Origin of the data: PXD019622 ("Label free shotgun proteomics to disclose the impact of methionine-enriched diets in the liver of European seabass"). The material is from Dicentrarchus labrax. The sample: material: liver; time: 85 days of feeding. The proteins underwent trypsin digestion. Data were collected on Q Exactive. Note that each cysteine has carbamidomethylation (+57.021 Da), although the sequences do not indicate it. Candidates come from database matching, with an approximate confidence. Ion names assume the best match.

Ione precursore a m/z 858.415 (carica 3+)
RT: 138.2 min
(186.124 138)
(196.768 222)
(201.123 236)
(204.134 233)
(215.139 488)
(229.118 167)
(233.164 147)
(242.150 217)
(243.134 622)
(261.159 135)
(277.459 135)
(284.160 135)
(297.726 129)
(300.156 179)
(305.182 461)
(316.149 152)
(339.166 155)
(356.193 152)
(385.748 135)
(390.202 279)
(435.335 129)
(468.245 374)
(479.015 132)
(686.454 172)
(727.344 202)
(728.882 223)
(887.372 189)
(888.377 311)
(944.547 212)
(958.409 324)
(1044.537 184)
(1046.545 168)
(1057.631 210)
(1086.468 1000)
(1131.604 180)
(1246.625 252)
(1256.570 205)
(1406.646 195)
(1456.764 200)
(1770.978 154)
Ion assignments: y2 +GK = 204.134, y3 +T = 305.182, y4 +Y = 468.245, y7 +GMA = 727.344, y8 +C = 887.372, y9 +A = 958.409, y11 +GA = 1086.468, y13 +GL = 1256.570, b2 +LE = 243.134, b3 +F = 390.202, y2-H2O = 186.124, a2 = 215.139, int. SL = 201.123, int. LGA = 242.150, int. LGQG = 356.193
Proposed sequence: LEFVDVATGSLGQGLGAACGMAYTGK, 90%
Chemical formula: C111H177N29O37S2
Calculated mass: 2572.2302 Da
Explained intensity: 54%
Bonds covered: 10 of 25
Species: Dicentrarchus labrax
Stretches of unproven order: L1-E2, V4-Q13, G14-L15, G16-A17, G20-A22, G25-K26